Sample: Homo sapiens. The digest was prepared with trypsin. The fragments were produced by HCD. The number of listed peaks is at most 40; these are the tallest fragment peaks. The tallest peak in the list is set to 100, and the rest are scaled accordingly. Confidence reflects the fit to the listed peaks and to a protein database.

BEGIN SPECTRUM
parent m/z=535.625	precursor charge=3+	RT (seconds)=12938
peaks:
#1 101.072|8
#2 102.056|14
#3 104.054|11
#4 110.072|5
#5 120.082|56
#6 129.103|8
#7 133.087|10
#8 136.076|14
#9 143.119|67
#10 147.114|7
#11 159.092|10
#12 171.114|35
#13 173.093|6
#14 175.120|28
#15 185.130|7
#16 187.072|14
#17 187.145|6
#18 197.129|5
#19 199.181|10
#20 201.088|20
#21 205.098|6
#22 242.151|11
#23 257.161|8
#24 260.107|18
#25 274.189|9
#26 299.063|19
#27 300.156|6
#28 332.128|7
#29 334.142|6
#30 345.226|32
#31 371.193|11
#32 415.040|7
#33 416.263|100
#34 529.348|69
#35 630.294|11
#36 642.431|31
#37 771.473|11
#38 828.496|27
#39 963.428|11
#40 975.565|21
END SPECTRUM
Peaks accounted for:
175.120 → y1 +R
274.189 → y2 +V
345.226 → y3 +A
416.263 → y4 +A
529.348 → y5 +L
642.431 → y6 +L
771.473 → y7 +E
828.496 → y8 +G
975.565 → y9 +F
171.114 → b2 +AV
242.151 → b3 +A
371.193 → b4 +E
630.294 → b6 +MQ
963.428 → b9 +FGE
257.161 → y2-NH3
143.119 → a2
173.093 → internal AE-CO
185.130 → internal LA
187.072 → internal GE
201.088 → internal AE
205.098 → internal FG
260.107 → internal MQ
300.156 → internal VAE
332.128 → internal AEM
334.142 → internal FGE
101.072 → imm(Q)
102.056 → imm(E)
104.054 → imm(M)
120.082 → imm(F)
Top hit: AVAEMQFGELLAAVR
Estimated probability: 0.99
PTMs: none; Calculated mass: 1603.8392 Da; Backbone bonds with an ion: 12 of 14; Source protein: Tripartite motif-containing protein 16 (TRIM16, O95361); Location: 213-227; Precursor neutral mass: 1603.853 Da; Order not fixed by the main ion series: A1-V2, M5-Q6